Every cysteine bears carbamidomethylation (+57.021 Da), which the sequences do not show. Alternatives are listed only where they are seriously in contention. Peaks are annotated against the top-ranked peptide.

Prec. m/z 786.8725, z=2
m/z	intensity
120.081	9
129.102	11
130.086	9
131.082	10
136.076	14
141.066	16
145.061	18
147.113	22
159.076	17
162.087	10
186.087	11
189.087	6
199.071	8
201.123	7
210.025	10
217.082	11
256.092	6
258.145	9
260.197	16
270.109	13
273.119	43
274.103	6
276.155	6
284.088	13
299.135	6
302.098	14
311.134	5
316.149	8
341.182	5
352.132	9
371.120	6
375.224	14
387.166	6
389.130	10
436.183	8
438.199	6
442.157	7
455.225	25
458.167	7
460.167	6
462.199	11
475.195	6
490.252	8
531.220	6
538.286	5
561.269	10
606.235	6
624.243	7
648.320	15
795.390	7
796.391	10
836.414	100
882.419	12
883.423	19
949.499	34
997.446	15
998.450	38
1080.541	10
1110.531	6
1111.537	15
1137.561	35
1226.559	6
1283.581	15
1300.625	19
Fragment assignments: 129.102 [y1-H2O]; 130.086 [y1-NH3]; 136.076 [imm(Y)]; 145.061 [b2]; 147.113 [y1]; 186.087 [int. GQ]; 256.092 [b3-NH3]; 258.145 [y2-H2O]; 273.119 [b3]; 276.155 [y2]; 299.135 [int. PSN]; 352.132 [int. YGM]; 375.224 [y3]; 436.183 [b4]; 462.199 [int. PSNY]; 475.195 [b5-H2O]; 538.286 [y4]; 561.269 [int. PSNYV]; 606.235 [b6-H2O]; 624.243 [b6]; 836.414 [y7]; 949.499 [y8]; 1080.541 [y9]; 1137.561 [y10]; 1300.625 [y11]
Rank 1: SGQYGMLPSNYVEK (0.99)
Modifications: none; Backbone bonds with an ion: 10 of 13; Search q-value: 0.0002; Observed mass: 1571.730 Da
Likely co-fragmented peptide: ASEGDLDSFSADDIK (2+, m/z 785.35): 159.076 [b2]; 260.197 [y2]; 460.167 [b5]; 490.252 [y4]; 648.320 [y6]; 795.390 [y7]; 882.419 [y8]; 997.446 [y9]; 1110.531 [y10]

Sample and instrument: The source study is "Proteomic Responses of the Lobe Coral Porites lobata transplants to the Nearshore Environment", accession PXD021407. Sample organism: Porites lobata. Experimental condition: material: coral fragment; extract: host S9 post-mitochondrial protein fraction, tryptic digest. The enzyme used for digestion was trypsin. Recorded with HCD fragmentation (instrument: Q Exactive).